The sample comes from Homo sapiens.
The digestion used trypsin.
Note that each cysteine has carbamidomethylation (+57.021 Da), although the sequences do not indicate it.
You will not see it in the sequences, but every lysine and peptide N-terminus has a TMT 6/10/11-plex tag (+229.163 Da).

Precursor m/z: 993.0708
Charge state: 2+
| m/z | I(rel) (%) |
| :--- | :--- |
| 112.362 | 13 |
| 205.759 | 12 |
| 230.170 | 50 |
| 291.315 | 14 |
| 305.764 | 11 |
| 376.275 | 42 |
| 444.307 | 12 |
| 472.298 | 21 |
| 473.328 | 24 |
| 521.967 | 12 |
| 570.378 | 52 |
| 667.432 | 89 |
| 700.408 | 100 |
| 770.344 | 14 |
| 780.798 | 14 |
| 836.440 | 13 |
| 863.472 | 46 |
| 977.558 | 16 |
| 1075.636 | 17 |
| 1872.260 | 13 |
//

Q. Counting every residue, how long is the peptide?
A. 13 amino acid residues.

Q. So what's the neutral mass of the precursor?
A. 1984.127 Da = 2 × (m/z − 1.00728).

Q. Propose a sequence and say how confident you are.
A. ELLDYIVNEPPPK (0.99)

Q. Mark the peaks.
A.
- 230.170: cleaved tag
- 376.275: y1
- 444.307: a2
- 472.298: b2
- 473.328: y2
- 570.378: y3
- 667.432: y4
- 700.408: b4
- 863.472: b5
- 1075.636: b7